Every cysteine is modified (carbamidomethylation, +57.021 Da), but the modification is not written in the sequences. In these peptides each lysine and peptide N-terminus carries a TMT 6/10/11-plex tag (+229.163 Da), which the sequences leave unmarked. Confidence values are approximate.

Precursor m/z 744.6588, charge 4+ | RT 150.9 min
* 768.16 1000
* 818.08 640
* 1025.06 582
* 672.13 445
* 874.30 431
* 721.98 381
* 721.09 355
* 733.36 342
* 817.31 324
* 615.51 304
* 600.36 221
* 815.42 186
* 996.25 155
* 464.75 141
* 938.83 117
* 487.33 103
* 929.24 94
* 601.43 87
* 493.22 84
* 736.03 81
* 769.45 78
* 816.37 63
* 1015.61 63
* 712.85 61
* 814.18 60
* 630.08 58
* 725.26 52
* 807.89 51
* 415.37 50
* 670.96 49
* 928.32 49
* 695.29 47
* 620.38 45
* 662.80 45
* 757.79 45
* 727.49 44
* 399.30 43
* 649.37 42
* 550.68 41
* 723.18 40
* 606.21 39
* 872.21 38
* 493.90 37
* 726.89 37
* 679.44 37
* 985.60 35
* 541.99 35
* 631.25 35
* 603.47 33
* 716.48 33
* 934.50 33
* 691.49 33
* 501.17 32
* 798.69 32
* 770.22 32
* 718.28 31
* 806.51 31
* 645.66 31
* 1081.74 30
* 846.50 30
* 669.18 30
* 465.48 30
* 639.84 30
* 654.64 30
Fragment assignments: 768.16 -> y13^2, 817.31 -> y14^2 +V, 874.30 -> y15^2 +L, 938.83 -> y16^2 +E, 996.25 -> y17^2 +D, 487.33 -> b3 +GTV, 600.36 -> b4 +I, 815.42 -> b6 +SQ, 464.75 -> b7^2 +L, 985.60 -> b8 +G, 493.22 -> b8^2, 615.51 -> b10^2 +DE, 721.09 -> y19^3 or b12^2, 601.43 -> b4 M+1, 816.37 -> b6 M+1
Call: GTVISQLGDELVPEVHACLPTLLER
How sure: high, 99%
Mods: only the fixed ones; Elemental formula: C128[13C]4H220N33[15N]O41S; Precursor mass error: +2.0 ppm; Share of listed intensity explained: 46%; Bonds covered: 9 of 24; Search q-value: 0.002; Source protein: Cullin-associated NEDD8-dissociated protein 1 (PAPYR_1660, A0ABQ8UUC3); Organism: Paratrimastix pyriformis; Measured neutral mass: 2974.606 Da

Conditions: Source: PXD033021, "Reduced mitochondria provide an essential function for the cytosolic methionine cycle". The sample is from Paratrimastix pyriformis. Recorded for this sample: material: cells; tmt channels: differential centrifugation subcellular fractions (LOPIT). For digestion, trypsin was used. The instrument was Orbitrap Fusion, and the fragmentation method was CID. The fragment scans are low resolution (about ±0.5 m/z).